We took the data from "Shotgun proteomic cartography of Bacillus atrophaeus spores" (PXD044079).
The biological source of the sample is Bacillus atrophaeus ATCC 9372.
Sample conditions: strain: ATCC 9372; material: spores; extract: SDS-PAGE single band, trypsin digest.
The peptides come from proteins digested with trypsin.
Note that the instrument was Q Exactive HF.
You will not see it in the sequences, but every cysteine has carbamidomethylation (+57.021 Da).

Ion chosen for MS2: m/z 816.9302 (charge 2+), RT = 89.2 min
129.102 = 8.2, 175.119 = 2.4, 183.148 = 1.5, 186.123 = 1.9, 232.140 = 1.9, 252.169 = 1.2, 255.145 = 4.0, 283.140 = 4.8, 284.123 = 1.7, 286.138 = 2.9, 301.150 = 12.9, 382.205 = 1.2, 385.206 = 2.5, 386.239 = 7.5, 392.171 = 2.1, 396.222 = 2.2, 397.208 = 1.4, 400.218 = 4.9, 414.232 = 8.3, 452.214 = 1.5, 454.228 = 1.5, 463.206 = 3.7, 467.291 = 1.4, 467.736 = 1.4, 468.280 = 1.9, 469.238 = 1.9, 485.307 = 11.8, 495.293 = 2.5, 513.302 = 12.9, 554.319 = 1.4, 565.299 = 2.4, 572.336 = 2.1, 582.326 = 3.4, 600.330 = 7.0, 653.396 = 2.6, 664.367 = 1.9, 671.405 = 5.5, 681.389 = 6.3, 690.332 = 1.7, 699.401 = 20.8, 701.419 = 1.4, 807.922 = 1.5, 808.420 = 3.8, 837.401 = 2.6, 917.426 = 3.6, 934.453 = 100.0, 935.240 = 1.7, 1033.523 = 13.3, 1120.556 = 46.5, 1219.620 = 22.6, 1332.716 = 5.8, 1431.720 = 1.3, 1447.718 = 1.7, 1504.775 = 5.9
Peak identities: [(175.12, "y1 +R"), (232.14, "y2 +G"), (392.17, "y3 +C"), (463.21, "y4 +A"), (690.33, "y6 +NI"), (837.40, "y7 +F"), (934.45, "y8 +P"), (467.74, "y8 2+"), (1033.52, "y9 +V"), (1120.56, "y10 +S"), (1219.62, "y11 +V"), (1332.72, "y12 +I"), (1447.72, "y13 +D"), (186.12, "b2 +KG"), (301.15, "b3 +D"), (414.23, "b4 +I"), (513.30, "b5 +V"), (600.33, "b6 +S"), (699.40, "b7 +V"), (917.43, "y8-NH3"), (283.14, "b3-H2O"), (284.12, "b3-NH3"), (396.22, "b4-H2O"), (397.21, "b4-NH3"), (495.29, "b5-H2O"), (582.33, "b6-H2O"), (681.39, "b7-H2O"), (386.24, "a4"), (485.31, "a5"), (572.34, "a6"), (671.41, "a7"), (807.92, "precursor-H2O 2+"), (808.42, "precursor-NH3 2+"), (286.14, "internal GDI"), (385.21, "internal GDIV")]
Matches:
* KGDIVSVPFNIACGR (confidence 99%)
Error: +0.3 ppm; Organism: Bacillus atrophaeus; Precursor neutral mass: 1631.846 Da; Residues whose order the peaks leave open: K1-G2, N10-I11